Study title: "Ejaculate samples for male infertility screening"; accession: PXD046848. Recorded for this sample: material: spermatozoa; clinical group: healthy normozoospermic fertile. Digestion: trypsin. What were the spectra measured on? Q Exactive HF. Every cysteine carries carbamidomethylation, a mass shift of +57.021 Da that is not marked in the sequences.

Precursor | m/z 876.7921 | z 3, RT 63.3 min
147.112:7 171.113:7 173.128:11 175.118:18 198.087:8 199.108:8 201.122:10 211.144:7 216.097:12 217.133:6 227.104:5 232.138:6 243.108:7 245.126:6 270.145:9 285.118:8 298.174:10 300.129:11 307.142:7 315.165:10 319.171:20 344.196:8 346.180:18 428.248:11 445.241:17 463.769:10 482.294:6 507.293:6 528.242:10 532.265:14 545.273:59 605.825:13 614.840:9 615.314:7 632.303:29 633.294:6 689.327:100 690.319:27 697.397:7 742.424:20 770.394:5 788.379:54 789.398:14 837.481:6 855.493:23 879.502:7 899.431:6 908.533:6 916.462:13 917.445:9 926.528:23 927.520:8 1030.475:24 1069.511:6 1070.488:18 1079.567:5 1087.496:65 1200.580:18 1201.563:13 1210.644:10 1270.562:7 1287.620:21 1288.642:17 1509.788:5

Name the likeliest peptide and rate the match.
TPFVSPLLASQSLSIGNQVGSPESGR - very high

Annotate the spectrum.
171.113 a2
173.128 int SL-CO
175.118 y1
199.108 b2
201.122 int SL
211.144 int PL
216.097 y4-NH3++
217.133 int PF-CO
232.138 y2
243.108 int NQ
245.126 int PF
298.174 int SPL
300.129 int GNQ
319.171 y3
344.196 int PFV
346.180 b3
445.241 b4
482.294 int PLLAS
528.242 y5-NH3
532.265 b5
545.273 y5
632.303 y6
689.327 y7
742.424 b7
770.394 y8-H2O
788.379 y8
837.481 b8-H2O
855.493 b8
899.431 y9-NH3
908.533 b9-H2O
916.462 y9
926.528 b9
1030.475 y10
1069.511 y11-H2O
1070.488 y11-NH3
1087.496 y11
1200.580 y12
1210.644 b12-H2O
1287.620 y13

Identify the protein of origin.
Acrosin-binding protein (ACRBP, Q8NEB7), residues 402 to 427.